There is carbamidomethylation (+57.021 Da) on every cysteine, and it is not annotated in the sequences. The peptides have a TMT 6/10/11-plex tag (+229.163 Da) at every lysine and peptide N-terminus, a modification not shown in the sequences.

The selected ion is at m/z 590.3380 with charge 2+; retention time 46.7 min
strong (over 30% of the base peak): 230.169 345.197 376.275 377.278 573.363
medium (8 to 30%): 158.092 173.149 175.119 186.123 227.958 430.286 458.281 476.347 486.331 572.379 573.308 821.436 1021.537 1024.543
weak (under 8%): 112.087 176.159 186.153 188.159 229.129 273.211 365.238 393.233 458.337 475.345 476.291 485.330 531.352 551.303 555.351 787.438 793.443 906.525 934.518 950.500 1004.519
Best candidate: YGTVGGGLAR (0.90)
Modified residues: only the fixed ones
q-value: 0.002
From protein: Glutactin (Glt, P33438)
Position in protein: 92-101
Protein's organism: Drosophila melanogaster
Observed mass: 1178.661 Da
Peak identities: [(175.12, "y1"), (787.44, "y9"), (393.23, "b1"), (551.30, "b3"), (821.44, "b7"), (934.52, "b8"), (158.09, "y1-NH3"), (229.13, "y2-NH3"), (365.24, "a1"), (793.44, "a7"), (906.53, "a8"), (112.09, "imm. R-NH3"), (230.17, "intact tag")]

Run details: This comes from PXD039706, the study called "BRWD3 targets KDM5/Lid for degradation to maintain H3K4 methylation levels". Taxonomy: Drosophila melanogaster. The sample: material: embryos; time: 18-24 h after egg laying; extract: anti-HA immunoprecipitation; mixed conditions: BRWD3-HA IP and Oregon-R control IP, 3 replicates each. Proteins were digested with trypsin. Peptides were fragmented with HCD and the spectra were recorded on Orbitrap Fusion.